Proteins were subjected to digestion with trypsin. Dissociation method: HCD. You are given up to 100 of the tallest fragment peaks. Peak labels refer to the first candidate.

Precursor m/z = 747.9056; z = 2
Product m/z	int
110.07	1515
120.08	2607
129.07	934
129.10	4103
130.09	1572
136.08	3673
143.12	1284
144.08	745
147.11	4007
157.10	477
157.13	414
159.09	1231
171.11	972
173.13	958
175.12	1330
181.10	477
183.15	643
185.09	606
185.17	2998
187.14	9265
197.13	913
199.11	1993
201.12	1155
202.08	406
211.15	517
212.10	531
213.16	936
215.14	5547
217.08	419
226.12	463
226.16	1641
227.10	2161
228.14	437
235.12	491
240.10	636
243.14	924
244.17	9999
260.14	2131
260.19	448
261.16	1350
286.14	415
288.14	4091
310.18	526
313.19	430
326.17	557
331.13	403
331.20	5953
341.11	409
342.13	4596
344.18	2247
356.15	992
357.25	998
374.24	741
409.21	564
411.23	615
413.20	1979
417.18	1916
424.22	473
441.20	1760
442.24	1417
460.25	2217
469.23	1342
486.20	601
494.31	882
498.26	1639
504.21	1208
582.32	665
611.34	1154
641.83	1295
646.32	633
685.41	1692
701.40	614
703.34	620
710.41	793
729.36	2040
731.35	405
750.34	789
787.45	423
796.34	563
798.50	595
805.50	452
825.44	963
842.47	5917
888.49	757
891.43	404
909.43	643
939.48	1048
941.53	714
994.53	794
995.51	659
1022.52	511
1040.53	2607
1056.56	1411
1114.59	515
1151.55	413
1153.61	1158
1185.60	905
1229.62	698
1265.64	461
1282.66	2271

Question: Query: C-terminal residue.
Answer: Residue: lysine (K).

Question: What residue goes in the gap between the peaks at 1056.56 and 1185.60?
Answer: The residue mass of glutamate (E) is 129.04, which matches the gap of 129.04.

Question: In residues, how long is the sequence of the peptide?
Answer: 13 residues.

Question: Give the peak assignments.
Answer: 147.11 -> y1 | 261.16 -> y2 | 374.24 -> y3 | 842.47 -> y7 | 941.53 -> y8 | 1056.56 -> y9 | 1185.60 -> y10 | 1282.66 -> y11 | 641.83 -> y11^2+ | 213.16 -> b2 | 129.10 -> y1-H2O | 130.09 -> y1-NH3 | 825.44 -> y7-NH3 | 1265.64 -> y11-NH3 | 185.17 -> a2

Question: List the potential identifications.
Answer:
1) LVPEDVPEEIINK | firm

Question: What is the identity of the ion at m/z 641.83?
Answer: mz=641.83; ion=y11^2+; description=the last 11 residues (PEDVPEEIINK), charge 2+

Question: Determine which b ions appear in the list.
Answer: b2.